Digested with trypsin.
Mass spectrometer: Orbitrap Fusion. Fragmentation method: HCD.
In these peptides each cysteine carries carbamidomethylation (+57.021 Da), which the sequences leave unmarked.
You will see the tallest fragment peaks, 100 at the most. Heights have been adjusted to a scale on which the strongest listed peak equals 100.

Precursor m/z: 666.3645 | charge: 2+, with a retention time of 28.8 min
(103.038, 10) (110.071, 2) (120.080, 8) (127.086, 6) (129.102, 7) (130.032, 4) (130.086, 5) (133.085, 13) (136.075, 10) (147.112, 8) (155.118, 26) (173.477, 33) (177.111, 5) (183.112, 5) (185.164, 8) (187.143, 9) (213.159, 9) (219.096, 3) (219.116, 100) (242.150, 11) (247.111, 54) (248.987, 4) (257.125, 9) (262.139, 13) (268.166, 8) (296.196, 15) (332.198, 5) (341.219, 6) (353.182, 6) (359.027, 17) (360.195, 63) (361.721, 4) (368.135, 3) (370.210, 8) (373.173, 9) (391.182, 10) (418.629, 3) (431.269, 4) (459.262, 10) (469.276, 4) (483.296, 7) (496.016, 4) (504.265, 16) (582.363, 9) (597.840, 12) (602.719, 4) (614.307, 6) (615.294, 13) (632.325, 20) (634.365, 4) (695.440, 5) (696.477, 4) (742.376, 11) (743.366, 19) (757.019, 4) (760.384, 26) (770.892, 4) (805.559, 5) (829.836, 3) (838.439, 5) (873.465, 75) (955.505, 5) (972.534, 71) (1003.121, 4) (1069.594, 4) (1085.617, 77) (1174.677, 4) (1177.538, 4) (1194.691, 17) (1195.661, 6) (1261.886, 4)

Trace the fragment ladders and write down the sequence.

For precursor m/z 666.3645 and charge 2+: neutral mass 1330.714 Da.

y ions read from the C-terminal end; the starting point is water plus a proton (19.018):
y1 147.112: +128.094 = K
y2 262.139: +115.027 = D
y3 391.182: +129.043 = E
y4 504.265: +113.083 = L/I
y5 632.325: +128.060 = Q
y6 760.384: +128.059 = Q
y7 873.465: +113.081 = L/I
y8 972.534: +99.069 = V
y9 1085.617: +113.083 = L/I
Taking the last y ion from MH+ leaves 246.10 = a gap, perhaps M(+15.99) + V

Start at 1.007 (a proton) and follow the b series from the N-terminus:
b2 247.111: +246.104 = a gap, perhaps M(+15.99) + V
b3 360.195: +113.084 = L/I
b4 459.262: +99.067 = V

Result: [gap 246.104]LVLQQLEDK, incomplete where a mass is shown. I and L are not distinguished.

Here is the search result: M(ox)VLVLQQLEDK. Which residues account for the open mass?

246.104: M(ox)V, 246.104 by calculation
Its calculated mass is 1330.717 Da, and the precursor gives 1330.714.

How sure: high, 99%
Ions assigned:
mz,ion
219.116,a2+
1085.617,y9+
873.465,y7+
972.534,y8+
360.195,b3+
247.111,b2+
760.384,y6+
632.325,y5+
504.265,y4+
296.196,b3-CH4SO+
615.294,y5-NH3+
262.139,y2+
742.376,y6-H2O+
242.150,internal LQ
391.182,y3+
459.262,b4+
373.173,y3-H2O+
213.159,internal VL
257.125,internal QQ
370.210,internal LQQ
147.112,y1+
185.164,internal VL-CO
129.102,y1-H2O+
341.219,internal VLQ
183.112,b2-CH4SO+
332.198,a3+
955.505,y8-NH3+
130.086,y1-NH3+
469.276,internal VLQQ
431.269,a4+
634.365,prec-CH4SO++